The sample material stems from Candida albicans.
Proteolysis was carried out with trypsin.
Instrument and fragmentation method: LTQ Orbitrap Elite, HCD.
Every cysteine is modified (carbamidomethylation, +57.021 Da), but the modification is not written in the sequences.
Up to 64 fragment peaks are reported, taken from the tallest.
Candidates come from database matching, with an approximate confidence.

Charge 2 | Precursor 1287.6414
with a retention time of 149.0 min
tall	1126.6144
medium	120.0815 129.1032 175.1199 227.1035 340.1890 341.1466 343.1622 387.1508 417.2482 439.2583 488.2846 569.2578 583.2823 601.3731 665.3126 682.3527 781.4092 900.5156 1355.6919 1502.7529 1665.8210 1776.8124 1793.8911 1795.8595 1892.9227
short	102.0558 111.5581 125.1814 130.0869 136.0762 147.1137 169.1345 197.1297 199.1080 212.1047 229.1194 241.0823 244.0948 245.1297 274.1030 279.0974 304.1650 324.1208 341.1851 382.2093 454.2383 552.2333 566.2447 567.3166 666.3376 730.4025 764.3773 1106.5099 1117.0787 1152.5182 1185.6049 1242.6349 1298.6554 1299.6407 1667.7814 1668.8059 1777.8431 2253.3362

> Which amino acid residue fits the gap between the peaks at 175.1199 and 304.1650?
The match is glutamate (E): gap 129.0451, residue mass 129.0426.

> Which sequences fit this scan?
* VENPELVQYFGGDPEGLELALER - very high

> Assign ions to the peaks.
m/z 1126.6144: y10
m/z 1665.8210: y15
m/z 1355.6919: y13
m/z 340.1890: PEL internal
m/z 227.1035: PE internal
m/z 1502.7529: y14
m/z 1793.8911: y16
m/z 682.3527: b6
m/z 343.1622: b3
m/z 1892.9227: y17
m/z 175.1199: y1
m/z 601.3731: y5
m/z 569.2578: b5
m/z 439.2583: PELV internal
m/z 120.0815: Imm-F
m/z 900.5156: y8
m/z 341.1466: ENP internal
m/z 665.3126: b6-NH3
m/z 781.4092: b7
m/z 417.2482: y3
m/z 488.2846: y4
m/z 212.1047: NP internal
m/z 552.2333: b5-NH3
m/z 567.3166: PELVQ internal
m/z 730.4025: y6
m/z 764.3773: b7-NH3
m/z 229.1194: b2
m/z 304.1650: y2
m/z 136.0762: Imm-Y
m/z 244.0948: EN internal
m/z 1298.6554: y12
m/z 199.1080: PE-CO internal
m/z 102.0558: Imm-E

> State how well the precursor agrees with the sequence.
The error is +1.3 ppm, given a calculated m/z of 1287.6398.

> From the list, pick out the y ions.
y1, y2, y3, y4, y5, y6, y8, y10, y12, y13, y14, y15, y16 and y17.

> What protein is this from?
1,3-beta-glucan synthase (GSC1, A0A1D8PCT0), residues 973 to 995.